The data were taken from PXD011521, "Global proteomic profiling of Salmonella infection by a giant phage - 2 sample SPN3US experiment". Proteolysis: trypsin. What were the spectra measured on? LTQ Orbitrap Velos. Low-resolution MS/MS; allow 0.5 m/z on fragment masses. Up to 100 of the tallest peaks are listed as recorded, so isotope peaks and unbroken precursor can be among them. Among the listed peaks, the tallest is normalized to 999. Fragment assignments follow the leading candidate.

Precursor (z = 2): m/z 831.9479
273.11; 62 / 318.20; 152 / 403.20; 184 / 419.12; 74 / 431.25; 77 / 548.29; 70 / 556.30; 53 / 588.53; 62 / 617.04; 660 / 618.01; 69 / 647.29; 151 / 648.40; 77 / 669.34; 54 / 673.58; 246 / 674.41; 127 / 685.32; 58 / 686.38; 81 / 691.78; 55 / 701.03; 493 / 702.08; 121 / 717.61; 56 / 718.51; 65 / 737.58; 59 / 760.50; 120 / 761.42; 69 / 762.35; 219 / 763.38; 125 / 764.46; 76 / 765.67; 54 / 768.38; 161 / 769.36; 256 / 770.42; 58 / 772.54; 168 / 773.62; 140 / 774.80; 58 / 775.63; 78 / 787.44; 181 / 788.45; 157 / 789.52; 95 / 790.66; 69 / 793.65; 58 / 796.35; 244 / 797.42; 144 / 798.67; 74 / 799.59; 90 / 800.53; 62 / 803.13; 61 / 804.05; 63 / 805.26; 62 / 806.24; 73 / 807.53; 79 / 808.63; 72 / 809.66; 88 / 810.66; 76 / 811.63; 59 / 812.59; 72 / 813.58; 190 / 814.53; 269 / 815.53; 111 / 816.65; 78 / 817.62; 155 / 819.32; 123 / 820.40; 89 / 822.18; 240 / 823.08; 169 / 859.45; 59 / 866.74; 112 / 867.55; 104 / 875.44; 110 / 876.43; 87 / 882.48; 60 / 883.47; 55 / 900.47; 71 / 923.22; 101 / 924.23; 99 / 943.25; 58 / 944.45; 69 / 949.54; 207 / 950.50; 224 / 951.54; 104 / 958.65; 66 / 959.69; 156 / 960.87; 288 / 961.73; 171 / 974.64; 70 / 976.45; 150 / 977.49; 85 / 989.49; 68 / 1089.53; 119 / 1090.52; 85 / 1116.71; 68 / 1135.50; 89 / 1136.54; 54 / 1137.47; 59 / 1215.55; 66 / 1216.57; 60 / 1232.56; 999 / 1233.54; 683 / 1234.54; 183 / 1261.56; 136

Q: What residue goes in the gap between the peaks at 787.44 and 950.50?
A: Taking the difference yields 163.06, in agreement with tyrosine (Y), residue mass 163.06.

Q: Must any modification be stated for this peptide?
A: No modifications to list.

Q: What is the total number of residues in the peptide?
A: Length: 14 residues.

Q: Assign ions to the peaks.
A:
y6: 787.44
y7 +Y: 950.50
y9 +GQ: 1135.50
y10 +P: 1232.56
y10²⁺: 617.04
y11²⁺ +L: 673.58
b3 +IGF: 318.20
b4 +L: 431.25
b9: 989.49
y6-H2O: 769.36
y10-NH3: 1215.55
b8-NH3: 859.45
a4: 403.20
y7 M+1: 951.54
y9 M+1: 1136.54
y10 M+1: 1233.54

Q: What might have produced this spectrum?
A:
1. IGFLPGQYINLHYK [secure, 99%]

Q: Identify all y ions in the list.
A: y6, y7, y9, y10 and y11.

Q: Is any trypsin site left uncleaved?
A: No missed cleavages.

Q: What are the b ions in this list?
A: b3, b4 and b9.